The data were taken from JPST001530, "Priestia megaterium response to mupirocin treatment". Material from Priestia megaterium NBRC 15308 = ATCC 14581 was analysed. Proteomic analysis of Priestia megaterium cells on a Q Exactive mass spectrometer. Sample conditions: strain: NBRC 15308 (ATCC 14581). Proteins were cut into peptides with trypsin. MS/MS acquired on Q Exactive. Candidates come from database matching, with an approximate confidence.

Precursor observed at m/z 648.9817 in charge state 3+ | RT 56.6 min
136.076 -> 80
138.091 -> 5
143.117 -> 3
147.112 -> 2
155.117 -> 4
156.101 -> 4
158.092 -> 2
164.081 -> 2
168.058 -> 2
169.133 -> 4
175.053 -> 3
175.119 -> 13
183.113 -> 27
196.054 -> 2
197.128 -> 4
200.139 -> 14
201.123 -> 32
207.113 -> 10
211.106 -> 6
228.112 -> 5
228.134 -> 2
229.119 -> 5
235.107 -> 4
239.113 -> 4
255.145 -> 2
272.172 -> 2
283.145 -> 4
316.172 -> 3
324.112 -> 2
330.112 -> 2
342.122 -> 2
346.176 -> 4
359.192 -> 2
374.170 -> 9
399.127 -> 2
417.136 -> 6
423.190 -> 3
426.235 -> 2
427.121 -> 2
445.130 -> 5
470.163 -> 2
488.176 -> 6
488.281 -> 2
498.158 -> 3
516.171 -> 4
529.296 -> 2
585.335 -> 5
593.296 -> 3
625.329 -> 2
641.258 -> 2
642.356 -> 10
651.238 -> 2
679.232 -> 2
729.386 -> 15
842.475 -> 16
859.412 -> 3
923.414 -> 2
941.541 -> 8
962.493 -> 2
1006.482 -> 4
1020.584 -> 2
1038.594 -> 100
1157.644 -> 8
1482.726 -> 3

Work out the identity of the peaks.
175.119: y1 +R
488.281: y4 +AIE
585.335: y5 +P
642.356: y6 +G
729.386: y7 +S
842.475: y8 +L
941.541: y9 +V
1038.594: y10 +P
1482.726: y14
229.119: b2 +EV
158.092: y1-NH3
625.329: y6-NH3
1020.584: y10-H2O
1157.644: y11-H2O
211.106: b2-H2O
374.170: b3-H2O
201.123: a2
169.133: int PV-CO
175.053: int AC
197.128: int PV
207.113: int YA-CO
235.107: int YA
239.113: int TH
324.112: int CTH-H2O
342.122: int CTH
445.130: int CCTH
136.076: imm Y

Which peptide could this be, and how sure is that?
EVYACCTHPVLSGPAIER
Reliability: secure, 99%
Other candidates: none in contention